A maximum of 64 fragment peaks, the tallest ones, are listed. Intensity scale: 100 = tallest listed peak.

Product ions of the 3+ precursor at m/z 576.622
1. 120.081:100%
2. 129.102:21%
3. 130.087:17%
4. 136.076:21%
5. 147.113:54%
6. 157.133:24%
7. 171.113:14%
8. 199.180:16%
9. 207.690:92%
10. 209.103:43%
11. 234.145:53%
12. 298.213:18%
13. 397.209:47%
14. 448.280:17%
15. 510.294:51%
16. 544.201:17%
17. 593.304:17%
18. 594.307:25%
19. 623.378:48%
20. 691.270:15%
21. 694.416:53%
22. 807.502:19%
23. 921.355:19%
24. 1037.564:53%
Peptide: AHM[Oxidation]GMFTELAILYSK 50% / AHMGM[Oxidation]FTELAILYSK 45%
The fragments leave the site open.
Assignments, assuming the first: 120.081: Imm-F; 129.102: y1-18; 130.087: y1-17; 136.076: Imm-Y; 147.113: y1; 209.103: b2; 234.145: y2; 298.213: int LAI; 397.209: y3; 510.294: y4; 544.201: b5; 623.378: y5; 691.270: b6; 694.416: y6; 807.502: y7; 921.355: b8

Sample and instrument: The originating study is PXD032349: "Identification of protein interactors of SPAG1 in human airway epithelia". In terms of species, the sample is from Homo sapiens. The proteins were cleaved with trypsin. Fragmentation: HCD; instrument: Q Exactive HF.